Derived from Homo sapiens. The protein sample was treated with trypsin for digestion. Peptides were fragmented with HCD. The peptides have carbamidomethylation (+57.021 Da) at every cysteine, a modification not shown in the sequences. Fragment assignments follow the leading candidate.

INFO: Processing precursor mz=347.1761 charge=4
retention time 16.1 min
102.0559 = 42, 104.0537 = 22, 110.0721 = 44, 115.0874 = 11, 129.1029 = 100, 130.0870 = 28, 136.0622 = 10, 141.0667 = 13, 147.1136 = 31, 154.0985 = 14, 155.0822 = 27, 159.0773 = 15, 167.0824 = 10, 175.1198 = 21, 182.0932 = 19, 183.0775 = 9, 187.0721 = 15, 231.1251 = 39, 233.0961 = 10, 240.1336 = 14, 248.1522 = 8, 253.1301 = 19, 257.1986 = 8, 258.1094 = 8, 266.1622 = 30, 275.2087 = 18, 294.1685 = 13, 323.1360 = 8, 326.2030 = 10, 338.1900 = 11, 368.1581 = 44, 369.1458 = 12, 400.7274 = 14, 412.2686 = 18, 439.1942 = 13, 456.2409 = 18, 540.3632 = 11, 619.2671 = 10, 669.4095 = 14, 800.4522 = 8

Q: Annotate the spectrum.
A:
102.0559  imm. E
104.0537  imm. M
110.0721  imm. H
129.1029  y1-H2O
130.0870  y1-NH3
147.1136  y1
159.0773  int(AD-CO)
182.0932  b2-H2O
183.0775  b2-NH3
187.0721  int(AD)
253.1301  b3-H2O
257.1986  y2-H2O
258.1094  int(AAD)
266.1622  int(KH)
275.2087  y2
326.2030  y5-H2O^2
368.1581  b4-H2O
369.1458  b4-NH3
400.7274  y6^2
412.2686  y3
439.1942  b5-H2O
456.2409  y7-H2O^2
540.3632  y4
669.4095  y5
800.4522  y6

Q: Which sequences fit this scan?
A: QAADAEMEKHKK (0.90)

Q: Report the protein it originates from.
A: Plectin (PLEC, Q15149), residues 2298 to 2309.

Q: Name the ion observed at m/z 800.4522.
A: Identity of m/z 800.4522: y6 - the last 6 residues (MEKHKK), charge 1+.

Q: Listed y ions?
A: y1, y2, y3, y4, y5 and y6.

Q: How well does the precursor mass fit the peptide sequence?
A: Compared with the calculated m/z (347.1765), the error amounts to -1.2 ppm.